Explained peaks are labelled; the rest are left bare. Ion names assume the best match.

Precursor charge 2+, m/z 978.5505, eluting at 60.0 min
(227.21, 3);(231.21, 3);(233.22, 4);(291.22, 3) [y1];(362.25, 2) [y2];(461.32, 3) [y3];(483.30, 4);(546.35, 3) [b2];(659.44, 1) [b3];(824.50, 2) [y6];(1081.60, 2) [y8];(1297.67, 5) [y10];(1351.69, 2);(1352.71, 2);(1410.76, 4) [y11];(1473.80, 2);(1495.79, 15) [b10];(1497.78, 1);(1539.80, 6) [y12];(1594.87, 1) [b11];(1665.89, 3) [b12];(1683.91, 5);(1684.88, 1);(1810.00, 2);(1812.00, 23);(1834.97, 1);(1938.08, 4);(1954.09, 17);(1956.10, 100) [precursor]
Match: (+144.10)-K(+144.10)EISEQELLDVAK(+144.10) plus a sodium ion in place of a proton (+21.982 Da), site not determined
P(correct): 0.90
Other possibilities: -
From protein: 5-methyltetrahydropteroyltriglutamate--homocysteine methyltransferase (metE, Q5F863)
Protein positions: 28-40
Observed mass: 1955.086 Da

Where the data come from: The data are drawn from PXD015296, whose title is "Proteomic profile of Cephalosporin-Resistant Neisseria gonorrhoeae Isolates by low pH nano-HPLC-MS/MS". The sample analysed here came from Neisseria gonorrhoeae. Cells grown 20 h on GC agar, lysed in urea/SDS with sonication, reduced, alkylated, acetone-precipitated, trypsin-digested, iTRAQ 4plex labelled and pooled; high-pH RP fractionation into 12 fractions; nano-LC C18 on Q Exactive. Conditions of this sample: material: cells; medium: GC agar; time: 20 h growth; extract: whole-cell lysate, tryptic peptides; itraq channels: reference strain ATCC 49226 (114) and three cephalosporin-resistant clinical isolates (115, 116, 117). The peptides result from digestion with trypsin. Instrument for these spectra: Q Exactive.